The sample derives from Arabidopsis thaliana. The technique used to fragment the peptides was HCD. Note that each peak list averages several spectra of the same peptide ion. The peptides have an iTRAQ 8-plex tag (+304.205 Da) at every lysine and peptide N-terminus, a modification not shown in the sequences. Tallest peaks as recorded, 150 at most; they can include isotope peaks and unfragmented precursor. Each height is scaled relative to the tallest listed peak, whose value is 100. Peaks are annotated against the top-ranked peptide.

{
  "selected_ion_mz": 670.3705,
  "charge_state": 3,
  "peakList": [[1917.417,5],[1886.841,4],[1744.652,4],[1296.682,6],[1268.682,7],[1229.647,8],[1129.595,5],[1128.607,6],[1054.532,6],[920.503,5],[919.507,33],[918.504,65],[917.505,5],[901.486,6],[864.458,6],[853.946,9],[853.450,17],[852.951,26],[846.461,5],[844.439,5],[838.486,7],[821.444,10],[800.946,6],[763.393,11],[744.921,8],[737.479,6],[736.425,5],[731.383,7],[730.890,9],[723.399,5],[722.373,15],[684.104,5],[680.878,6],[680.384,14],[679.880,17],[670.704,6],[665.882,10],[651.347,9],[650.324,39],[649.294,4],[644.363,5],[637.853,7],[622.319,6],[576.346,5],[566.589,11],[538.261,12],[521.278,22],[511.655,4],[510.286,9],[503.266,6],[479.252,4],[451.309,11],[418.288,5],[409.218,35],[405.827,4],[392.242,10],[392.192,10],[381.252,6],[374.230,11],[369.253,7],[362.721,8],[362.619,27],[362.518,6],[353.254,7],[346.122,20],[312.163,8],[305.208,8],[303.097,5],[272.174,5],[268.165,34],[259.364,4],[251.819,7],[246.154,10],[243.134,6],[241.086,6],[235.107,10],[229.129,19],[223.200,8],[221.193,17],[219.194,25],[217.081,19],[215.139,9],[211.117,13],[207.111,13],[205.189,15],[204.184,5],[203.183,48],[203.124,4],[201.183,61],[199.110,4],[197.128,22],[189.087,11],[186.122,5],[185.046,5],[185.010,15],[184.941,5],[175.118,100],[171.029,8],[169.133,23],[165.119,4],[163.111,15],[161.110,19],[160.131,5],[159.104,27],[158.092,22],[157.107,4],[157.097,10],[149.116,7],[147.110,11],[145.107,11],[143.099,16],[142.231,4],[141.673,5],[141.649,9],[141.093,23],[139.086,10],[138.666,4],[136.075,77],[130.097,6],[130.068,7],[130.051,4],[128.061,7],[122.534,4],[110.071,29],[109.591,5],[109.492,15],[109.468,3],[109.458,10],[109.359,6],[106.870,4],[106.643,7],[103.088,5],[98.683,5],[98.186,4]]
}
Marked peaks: 175.118 = y1, 246.154 = y2, 409.218 = y3, 538.261 = y4, 651.347 = y5, 722.373 = y6, 821.444 = y7, 918.504 = y8, 744.921 = y13++, 392.242 = b1, 521.278 = b2, 650.324 = b3, 864.458 = b5, 644.363 = b9++, 679.880 = b10++, 736.425 = b11++, 800.946 = b12++, 157.107 = y1-H2O, 158.092 = y1-NH3, 229.129 = y2-NH3, 392.192 = y3-NH3, 901.486 = y8-NH3, 1128.607 = y10-NH3, 1229.647 = y11-NH3, 503.266 = b2-H2O, 846.461 = b5-H2O, 917.505 = b6-H2O, 622.319 = a3, 268.165 = internal PVA, 381.252 = internal PVAI, 510.286 = internal PVAIE, 136.075 = Y immonium, 305.208 = intact tag, 680.384 = b10++ 13C, 680.878 = b10++ 13C2, 919.507 = y8 13C, 920.503 = y8 13C2, 1129.595 = y10-NH3 13C
Peptide: SEELTARPVAIEYAR - 99%
Modifications: only the fixed ones | Share of listed intensity explained: 41% | Bonds covered: 12 of 14 | Protein: Heat shock 70 kDa protein 17 (HSP70-17, F4JMJ1) | Location: 735-749 | Residues the ladder does not order: L4-T5, A6-R7